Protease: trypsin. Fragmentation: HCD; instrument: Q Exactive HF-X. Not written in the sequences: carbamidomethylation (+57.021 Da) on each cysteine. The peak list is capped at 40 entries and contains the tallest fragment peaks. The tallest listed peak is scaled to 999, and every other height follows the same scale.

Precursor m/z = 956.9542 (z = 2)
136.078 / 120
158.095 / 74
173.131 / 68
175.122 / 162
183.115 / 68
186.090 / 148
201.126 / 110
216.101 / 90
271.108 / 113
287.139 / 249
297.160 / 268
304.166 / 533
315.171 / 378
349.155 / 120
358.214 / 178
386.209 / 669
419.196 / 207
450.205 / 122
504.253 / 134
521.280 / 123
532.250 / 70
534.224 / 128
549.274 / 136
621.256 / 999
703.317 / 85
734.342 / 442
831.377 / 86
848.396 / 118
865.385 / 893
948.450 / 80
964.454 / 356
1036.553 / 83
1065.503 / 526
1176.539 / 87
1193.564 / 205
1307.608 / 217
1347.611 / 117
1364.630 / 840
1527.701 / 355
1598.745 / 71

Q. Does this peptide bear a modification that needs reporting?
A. None to report.

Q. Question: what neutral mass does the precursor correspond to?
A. It is 1911.894 Da, since (m/z − 1.00728) × 2 gives that value.

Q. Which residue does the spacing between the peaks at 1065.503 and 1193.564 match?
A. Gap: 128.061 | Match: glutamine (Q) | Residue mass: 128.059

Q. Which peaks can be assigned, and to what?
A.
- 175.122: y1
- 304.166: y2
- 419.196: y3
- 534.224: y4
- 621.256: y5
- 734.342: y6
- 865.385: y7
- 964.454: y8
- 1065.503: y9
- 1193.564: y10
- 1307.608: y11
- 1364.630: y12
- 1527.701: y13
- 1598.745: y14
- 201.126: b2
- 315.171: b3
- 386.209: b4
- 549.274: b5
- 848.396: b8
- 158.095: y1-17
- 287.139: y2-17
- 1176.539: y10-17
- 1347.611: y12-17
- 183.115: b2-18
- 297.160: b3-18
- 532.250: b5-17
- 703.317: b7-17
- 831.377: b8-17
- 173.131: a2
- 358.214: a4
- 521.280: a5
- 186.090: internal NA
- 216.101: internal TN
- 349.155: internal NAY
- 450.205: internal TNAY
- 136.078: Imm-Y

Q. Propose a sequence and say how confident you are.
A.
* VTNAYGNQTVMISDDER | 0.99

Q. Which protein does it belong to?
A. Lactate utilization protein C (CNY62_08475, A0A291BZ09, Brochothrix thermosphacta), residues 82 to 98; the same sequence is also encoded elsewhere (other genes: 1).

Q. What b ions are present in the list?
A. b2, b3, b4, b5 and b8.